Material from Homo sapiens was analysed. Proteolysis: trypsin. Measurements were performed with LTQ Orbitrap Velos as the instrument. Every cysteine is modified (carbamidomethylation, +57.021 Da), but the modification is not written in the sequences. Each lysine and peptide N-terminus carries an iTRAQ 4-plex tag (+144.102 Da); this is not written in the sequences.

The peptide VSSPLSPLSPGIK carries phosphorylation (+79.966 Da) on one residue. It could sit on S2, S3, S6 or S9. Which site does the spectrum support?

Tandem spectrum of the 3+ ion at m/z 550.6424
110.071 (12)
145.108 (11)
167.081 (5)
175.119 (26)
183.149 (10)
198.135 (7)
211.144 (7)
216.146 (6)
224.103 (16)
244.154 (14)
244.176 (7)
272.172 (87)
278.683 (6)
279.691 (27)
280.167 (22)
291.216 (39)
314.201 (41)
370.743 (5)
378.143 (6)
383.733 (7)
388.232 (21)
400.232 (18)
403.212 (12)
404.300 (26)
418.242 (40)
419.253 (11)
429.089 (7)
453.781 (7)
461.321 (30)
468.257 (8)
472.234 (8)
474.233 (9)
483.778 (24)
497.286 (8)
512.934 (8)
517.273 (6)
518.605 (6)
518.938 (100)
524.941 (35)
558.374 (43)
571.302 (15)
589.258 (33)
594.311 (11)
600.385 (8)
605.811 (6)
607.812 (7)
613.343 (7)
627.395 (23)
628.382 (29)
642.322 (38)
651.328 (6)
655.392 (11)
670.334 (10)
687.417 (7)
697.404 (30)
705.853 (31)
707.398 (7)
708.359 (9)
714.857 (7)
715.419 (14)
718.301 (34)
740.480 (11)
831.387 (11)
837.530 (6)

Modification at S9 explains y7(2+) at 468.257 and b6 at 715.419; modification at S6 does not. S9, not S3, is consistent with b3 at 418.242, y7(2+) at 468.257 and b6 at 715.419. b3 at 418.242, y7(2+) at 468.257 and b6 at 715.419 can be matched with the modification on S9, but not with it on S2. The modification is located at S9, i.e. VSSPLSPLS(+79.97)PGIK.

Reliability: confident, 99%
Peak labels: 145.11 tag ion | 244.18 b1 | 279.69 y4(2+) | 291.22 y1 | 314.20 y5-H3PO4(2+) | 370.74 y6-H3PO4(2+) | 378.14 internal PLS(+79.97) | 400.23 b3-H2O | 404.30 y2 | 418.24 b3 | 419.25 b3 M+1 | 461.32 y3 | 468.26 y7(2+) | 497.29 b4-H2O | 558.37 y4 | 600.39 a5 | 627.40 y5-H3PO4 | 628.38 b5 | 687.42 a6 | 697.40 b6-H2O | 715.42 b6 | 740.48 y6-H3PO4 | 837.53 y7-H3PO4